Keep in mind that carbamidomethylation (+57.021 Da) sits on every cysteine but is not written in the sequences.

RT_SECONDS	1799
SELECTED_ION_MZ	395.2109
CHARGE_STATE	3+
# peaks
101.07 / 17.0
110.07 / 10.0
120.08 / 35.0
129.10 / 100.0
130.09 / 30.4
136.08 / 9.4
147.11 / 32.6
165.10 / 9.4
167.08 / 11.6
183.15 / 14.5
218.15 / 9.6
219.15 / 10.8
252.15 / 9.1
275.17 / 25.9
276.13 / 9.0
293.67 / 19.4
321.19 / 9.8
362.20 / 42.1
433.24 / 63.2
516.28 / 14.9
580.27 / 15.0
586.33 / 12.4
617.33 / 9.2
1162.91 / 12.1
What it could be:
1) KVFQTM(+15.99)ASGAK, 0.99
Mods: oxidation on M6
Chemical formula: C51H86N14O16S
Mass error: +3.5 ppm
Cleavages seen: 7 of 10
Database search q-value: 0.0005
Source protein: Putative N-terminal acetyltransferase 2 (NAT2, P37293)
Location: 240-250
Observed mass: 1182.611 Da
Order not fixed by the main ion series: K1-Q4
Annotation:
101.07: imm(Q)
120.08: imm(F)
129.10: y1-H2O
130.09: y1-NH3
147.11: y1
218.15: y2
252.15: b4^2
275.17: y3
276.13: int(FQ)
293.67: b5-H2O^2
362.20: y4
433.24: y5
516.28: y6-CH4SO
580.27: y6
586.33: b5-H2O
617.33: y7-CH4SO

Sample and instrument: In terms of species, the sample is from Saccharomyces cerevisiae. The sample: material: mitochondria. Enzymatic digestion was performed using trypsin. The peptides were measured on Orbitrap Exploris 480.